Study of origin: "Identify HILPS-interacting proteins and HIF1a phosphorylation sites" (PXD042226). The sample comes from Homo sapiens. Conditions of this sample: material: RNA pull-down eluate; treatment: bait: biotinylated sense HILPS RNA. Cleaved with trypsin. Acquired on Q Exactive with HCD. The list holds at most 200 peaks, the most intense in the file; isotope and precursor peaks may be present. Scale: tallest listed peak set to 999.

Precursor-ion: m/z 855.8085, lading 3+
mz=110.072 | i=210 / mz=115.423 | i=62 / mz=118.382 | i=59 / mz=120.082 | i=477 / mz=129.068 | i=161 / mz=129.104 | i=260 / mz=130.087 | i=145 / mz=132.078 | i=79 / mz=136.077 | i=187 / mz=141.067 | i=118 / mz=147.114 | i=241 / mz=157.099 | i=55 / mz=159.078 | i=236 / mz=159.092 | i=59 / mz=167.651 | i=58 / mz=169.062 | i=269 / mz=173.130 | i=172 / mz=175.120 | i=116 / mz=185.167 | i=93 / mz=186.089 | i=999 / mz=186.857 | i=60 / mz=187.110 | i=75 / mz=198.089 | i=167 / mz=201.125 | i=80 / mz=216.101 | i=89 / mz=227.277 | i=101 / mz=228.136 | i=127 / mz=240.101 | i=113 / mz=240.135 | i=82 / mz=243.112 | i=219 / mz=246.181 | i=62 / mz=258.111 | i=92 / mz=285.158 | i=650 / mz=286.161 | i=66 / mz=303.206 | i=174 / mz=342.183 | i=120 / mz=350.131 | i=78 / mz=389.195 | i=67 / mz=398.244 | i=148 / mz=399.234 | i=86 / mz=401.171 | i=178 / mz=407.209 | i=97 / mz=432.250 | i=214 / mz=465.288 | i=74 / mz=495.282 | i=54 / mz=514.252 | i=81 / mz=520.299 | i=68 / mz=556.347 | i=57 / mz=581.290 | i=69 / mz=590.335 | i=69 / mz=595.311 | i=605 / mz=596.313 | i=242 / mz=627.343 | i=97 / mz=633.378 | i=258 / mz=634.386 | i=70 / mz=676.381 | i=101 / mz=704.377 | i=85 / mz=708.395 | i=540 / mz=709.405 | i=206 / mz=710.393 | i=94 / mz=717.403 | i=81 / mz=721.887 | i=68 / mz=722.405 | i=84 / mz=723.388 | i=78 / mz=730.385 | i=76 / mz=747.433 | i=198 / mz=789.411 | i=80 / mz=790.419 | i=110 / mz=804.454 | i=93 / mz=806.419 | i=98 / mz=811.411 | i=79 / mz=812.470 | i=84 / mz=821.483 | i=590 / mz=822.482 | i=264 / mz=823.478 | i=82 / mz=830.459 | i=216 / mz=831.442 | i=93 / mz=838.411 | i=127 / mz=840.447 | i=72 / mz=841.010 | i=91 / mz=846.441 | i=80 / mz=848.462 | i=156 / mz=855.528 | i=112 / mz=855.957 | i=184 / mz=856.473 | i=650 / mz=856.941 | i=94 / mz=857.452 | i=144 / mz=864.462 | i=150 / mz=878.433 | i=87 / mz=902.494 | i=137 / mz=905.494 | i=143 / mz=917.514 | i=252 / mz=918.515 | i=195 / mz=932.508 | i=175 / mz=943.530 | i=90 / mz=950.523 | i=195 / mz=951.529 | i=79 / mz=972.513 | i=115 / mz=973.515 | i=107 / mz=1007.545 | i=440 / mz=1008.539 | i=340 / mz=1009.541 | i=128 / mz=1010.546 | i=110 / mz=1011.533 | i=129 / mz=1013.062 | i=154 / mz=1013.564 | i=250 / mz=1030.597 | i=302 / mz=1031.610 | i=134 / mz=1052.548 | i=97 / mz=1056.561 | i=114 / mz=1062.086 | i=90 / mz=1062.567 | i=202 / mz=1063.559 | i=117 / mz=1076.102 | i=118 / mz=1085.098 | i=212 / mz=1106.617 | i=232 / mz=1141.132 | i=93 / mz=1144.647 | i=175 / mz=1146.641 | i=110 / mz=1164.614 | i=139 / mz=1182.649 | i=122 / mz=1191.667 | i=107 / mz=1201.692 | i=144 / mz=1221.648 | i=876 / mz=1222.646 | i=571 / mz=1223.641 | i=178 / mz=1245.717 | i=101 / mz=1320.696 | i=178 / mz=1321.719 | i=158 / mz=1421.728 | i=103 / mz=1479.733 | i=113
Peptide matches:
#1 GQVLPAHTLLNTVDVE(+57.02)LIYEGVK: moderate
Marked peaks: [(147.114, "y_1"), (246.181, "y_2"), (303.206, "y_3"), (432.250, "y_4"), (595.311, "y_5"), (708.395, "y_6"), (821.483, "y_7"), (1007.545, "y_8"), (1106.617, "y_9"), (1221.648, "y_10"), (1320.696, "y_11"), (1421.728, "y_12"), (1141.132, "y_20(2+)"), (186.089, "b_2"), (285.158, "b_3"), (398.244, "b_4"), (917.514, "b_9"), (1030.597, "b_10"), (1144.647, "b_11"), (1245.717, "b_12"), (730.385, "b_14(2+)"), (129.104, "y_1-H2O"), (130.087, "y_1-NH3"), (804.454, "y_7-NH3"), (495.282, "y_8-H2O(2+)"), (169.062, "b_2-NH3"), (1013.564, "b_10-NH3"), (721.887, "b_14-NH3(2+)"), (864.462, "b_16-NH3(2+)"), (157.099, "int. GV"), (173.130, "int. TV-CO"), (198.089, "int. NT-H2O"), (201.125, "int. TV"), (216.101, "int. NT"), (228.136, "int. QV"), (401.171, "int. DVE(+57.02)"), (407.209, "int. PAHT"), (465.288, "int. HTLL"), (514.252, "int. DVE(+57.02)L"), (633.378, "int. PAHTLL"), (110.072, "imm H"), (136.077, "imm Y"), (286.161, "b_3 13C"), (596.313, "y_5 13C"), (634.386, "int. PAHTLL 13C"), (822.482, "y_7 13C"), (823.478, "y_7 13C2"), (918.515, "b_9 13C"), (1031.610, "b_10 13C"), (1222.646, "y_10 13C"), (1223.641, "y_10 13C2")]